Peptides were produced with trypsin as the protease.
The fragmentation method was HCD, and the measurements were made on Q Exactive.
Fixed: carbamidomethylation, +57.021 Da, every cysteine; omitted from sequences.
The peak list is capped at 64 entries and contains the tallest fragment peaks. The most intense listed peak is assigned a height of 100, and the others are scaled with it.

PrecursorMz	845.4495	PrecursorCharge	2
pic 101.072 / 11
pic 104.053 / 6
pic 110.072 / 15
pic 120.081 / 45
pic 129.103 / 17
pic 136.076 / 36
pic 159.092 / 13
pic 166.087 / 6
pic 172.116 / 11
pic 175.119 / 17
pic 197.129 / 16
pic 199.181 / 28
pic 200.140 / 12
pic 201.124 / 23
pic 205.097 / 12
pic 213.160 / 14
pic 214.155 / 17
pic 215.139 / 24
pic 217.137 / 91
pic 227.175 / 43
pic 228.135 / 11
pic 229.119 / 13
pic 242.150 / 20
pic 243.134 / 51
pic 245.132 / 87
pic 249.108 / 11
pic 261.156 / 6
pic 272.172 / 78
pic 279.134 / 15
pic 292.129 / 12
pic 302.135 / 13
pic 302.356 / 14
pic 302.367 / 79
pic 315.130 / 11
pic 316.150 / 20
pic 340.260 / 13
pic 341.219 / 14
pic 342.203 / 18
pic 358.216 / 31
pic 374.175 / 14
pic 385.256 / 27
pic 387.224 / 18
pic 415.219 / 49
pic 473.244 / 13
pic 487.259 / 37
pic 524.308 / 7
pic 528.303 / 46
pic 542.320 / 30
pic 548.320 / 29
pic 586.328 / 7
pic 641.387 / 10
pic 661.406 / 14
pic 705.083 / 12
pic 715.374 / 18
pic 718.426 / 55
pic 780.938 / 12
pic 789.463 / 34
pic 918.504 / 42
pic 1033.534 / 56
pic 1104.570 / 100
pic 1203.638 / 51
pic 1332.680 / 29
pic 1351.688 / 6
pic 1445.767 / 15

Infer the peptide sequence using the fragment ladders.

Precursor at m/z 845.4495 and 2+, hence neutral mass 1688.884 Da.

The y ladder begins at 19.018 (water plus a proton) and is read from the C-terminus:
y1 175.119: +156.101 = R
y2 272.172: +97.053 = P
y3 385.256: +113.084 = L/I
y4 548.320: +163.064 = Y
y5 661.406: +113.086 = L/I
y6 718.426: +57.020 = G
y7 789.463: +71.037 = A
y8 918.504: +129.041 = E
y9 1033.534: +115.030 = D
y10 1104.570: +71.036 = A
y11 1203.638: +99.068 = V
y12 1332.680: +129.042 = E
y13 1445.767: +113.087 = L/I
Delta (MH+ - last y): 244.12 = a gap (could be F + P, or L/I + M, in either order)

In the b series, reading runs from the N-terminus and begins at a proton (1.007):
b2 245.132: +244.125 = a gap (could be F + P, or L/I + M, in either order)
b3 358.216: +113.084 = L/I
b4 487.259: +129.043 = E
b5 586.328: +99.069 = V

Together the steps give <gap 244.125>LEVADEAGLYLPR, with each open stretch written as its mass. Each L may be isoleucine.

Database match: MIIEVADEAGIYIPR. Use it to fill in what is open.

Gap 244.125 -> MI (244.125)
Total: 1688.881 Da calculated, 1688.884 Da from the precursor.

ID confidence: very strong, 99%
Fragment assignments: 175.119 is y1 | 272.172 is y2 | 385.256 is y3 | 548.320 is y4 | 661.406 is y5 | 718.426 is y6 | 789.463 is y7 | 918.504 is y8 | 1033.534 is y9 | 1104.570 is y10 | 1203.638 is y11 | 1332.680 is y12 | 1445.767 is y13 | 245.132 is b2 | 358.216 is b3 | 487.259 is b4 | 586.328 is b5 | 217.137 is a2 | 199.181 is internal-II-CO | 201.124 is internal-EV-CO | 215.139 is internal-IE-CO | 227.175 is internal-II | 229.119 is internal-EV | 242.150 is internal-AGI | 243.134 is internal-IE | 342.203 is internal-IEV | 104.053 is immonium M | 136.076 is immonium Y